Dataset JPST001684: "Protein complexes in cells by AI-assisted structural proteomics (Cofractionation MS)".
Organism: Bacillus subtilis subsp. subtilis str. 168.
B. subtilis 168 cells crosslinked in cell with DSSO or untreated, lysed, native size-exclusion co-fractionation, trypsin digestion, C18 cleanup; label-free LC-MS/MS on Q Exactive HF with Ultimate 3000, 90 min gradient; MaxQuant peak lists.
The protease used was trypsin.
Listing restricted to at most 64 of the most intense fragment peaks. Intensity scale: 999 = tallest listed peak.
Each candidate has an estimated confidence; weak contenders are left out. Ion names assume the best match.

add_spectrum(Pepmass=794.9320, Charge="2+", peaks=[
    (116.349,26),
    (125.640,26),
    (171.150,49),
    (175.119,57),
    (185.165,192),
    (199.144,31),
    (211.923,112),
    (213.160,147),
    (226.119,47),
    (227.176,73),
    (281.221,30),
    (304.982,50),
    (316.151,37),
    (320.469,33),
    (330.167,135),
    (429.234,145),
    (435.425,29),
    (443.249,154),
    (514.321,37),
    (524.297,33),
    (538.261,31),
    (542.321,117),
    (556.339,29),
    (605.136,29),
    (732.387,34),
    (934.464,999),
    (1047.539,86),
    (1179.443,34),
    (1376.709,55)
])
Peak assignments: y1 = 175.119; y4 = 538.261; y8 = 934.464; y9 = 1047.539; y12 = 1376.709; b2 = 213.160; b4 = 429.234; b5 = 542.321; a2 = 185.165; a5 = 514.321; LL internal = 227.176; VTD internal = 316.151; TDL internal = 330.167; TDLL internal = 443.249
Peptide: IVTDLLPALDSFER (prob. 90%)
Mods: none
Elemental formula: C72H117N17O23
Theoretical neutral mass: 1587.8508 Da
Intensity explained: 79%
Cleavages seen: 6 of 13
Residues whose order the peaks leave open: I1-V2, T3-D4, P7-D10, S11-E13